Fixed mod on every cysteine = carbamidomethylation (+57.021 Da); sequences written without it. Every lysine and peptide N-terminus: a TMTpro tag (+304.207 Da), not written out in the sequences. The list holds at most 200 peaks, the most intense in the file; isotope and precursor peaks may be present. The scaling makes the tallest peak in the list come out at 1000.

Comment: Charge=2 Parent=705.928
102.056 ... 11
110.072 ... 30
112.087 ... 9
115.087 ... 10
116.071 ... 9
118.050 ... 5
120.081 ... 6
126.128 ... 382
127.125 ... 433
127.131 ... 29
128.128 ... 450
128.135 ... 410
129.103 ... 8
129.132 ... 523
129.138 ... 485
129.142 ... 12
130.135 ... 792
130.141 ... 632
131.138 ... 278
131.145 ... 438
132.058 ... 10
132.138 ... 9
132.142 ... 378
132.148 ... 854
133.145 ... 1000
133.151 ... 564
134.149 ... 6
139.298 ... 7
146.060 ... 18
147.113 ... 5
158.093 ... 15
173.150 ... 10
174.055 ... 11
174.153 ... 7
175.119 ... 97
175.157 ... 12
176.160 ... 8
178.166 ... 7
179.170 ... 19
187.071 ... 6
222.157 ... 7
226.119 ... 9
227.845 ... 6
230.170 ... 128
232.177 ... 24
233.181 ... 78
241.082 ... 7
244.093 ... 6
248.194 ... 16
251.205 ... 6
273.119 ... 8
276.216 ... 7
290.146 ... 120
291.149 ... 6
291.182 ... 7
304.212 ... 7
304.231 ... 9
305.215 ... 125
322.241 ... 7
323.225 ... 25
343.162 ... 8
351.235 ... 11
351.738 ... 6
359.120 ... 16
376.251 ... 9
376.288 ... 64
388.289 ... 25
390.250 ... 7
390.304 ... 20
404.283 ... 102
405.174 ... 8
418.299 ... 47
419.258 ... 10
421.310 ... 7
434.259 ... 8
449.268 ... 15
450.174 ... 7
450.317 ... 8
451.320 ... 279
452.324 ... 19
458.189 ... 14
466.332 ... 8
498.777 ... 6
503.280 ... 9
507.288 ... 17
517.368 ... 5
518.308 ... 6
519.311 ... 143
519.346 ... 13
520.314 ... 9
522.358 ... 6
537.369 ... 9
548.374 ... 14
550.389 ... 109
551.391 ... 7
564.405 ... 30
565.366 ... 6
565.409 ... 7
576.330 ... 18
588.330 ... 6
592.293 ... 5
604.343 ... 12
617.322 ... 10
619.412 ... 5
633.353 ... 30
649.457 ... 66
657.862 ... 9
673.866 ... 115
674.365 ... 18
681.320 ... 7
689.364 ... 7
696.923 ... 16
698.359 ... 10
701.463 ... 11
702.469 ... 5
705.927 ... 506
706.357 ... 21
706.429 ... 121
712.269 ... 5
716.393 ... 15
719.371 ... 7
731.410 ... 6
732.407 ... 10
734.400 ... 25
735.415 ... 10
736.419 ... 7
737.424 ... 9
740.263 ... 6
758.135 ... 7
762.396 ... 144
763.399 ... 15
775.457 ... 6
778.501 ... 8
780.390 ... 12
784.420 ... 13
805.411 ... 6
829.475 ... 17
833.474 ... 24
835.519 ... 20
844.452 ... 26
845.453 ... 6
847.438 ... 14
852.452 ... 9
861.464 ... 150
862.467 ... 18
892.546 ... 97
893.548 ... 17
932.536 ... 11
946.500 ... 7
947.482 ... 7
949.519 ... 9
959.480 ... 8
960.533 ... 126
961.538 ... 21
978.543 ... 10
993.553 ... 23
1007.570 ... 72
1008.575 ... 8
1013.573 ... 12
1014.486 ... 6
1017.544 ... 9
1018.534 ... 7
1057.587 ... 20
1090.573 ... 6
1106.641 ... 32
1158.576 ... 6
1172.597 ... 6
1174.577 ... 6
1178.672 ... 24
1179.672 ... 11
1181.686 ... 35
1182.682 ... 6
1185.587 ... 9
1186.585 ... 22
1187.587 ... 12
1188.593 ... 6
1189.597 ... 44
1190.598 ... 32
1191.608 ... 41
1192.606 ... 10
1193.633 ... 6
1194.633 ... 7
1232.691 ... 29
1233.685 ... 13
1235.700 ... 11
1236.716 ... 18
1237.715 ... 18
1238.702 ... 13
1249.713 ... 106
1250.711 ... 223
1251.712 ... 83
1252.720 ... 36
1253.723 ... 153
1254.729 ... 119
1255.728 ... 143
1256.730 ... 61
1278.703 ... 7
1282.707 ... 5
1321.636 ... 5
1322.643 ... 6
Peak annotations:
451.32: y1 +K
550.39: y2 +V
649.46: y3 +V
778.50: y4 +E
835.52: y5 +G
892.55: y6 +G
1007.57: y7 +D
404.28: b1 +V
519.31: b2 +D
576.33: b3 +G
633.35: b4 +G
762.40: b5 +E
861.46: b6 +V
960.53: b7 +V
376.29: a1
734.40: a5
833.47: a6
932.54: a7
696.92: prec-H2O(2+)
705.93: prec(2+)
244.09: internal-GGE
343.16: internal-GGEV
359.12: internal-DGGE
102.06: imm. E
305.22: whole tag
126.13: tag reporter
127.13: tag reporter
127.13: tag reporter
128.13: tag reporter
128.14: tag reporter
129.13: tag reporter
129.14: tag reporter
129.14: tag reporter
130.14: tag reporter
130.14: tag reporter
131.14: tag reporter
131.15: tag reporter
132.14: tag reporter
132.14: tag reporter
132.15: tag reporter
133.15: tag reporter
133.15: tag reporter
134.15: tag reporter
452.32: y1 isotope
520.31: b2 isotope
551.39: y2 isotope
706.43: prec(2+) isotope
763.40: b5 isotope
862.47: b6 isotope
893.55: y6 isotope
961.54: b7 isotope
1008.58: y7 isotope
Top candidate: VDGGEVVK
Probability correct: 0.99
Mods: only the fixed ones
Calculated monoisotopic mass: 1409.8375 Da
Intensity explained: 77%
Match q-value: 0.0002

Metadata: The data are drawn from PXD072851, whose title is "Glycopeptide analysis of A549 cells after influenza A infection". Experimental condition: organism: Homo sapiens; influenza A virus; strain: A549; material: cells; fraction: F13. The protease used was trypsin. Fragmentation: HCD.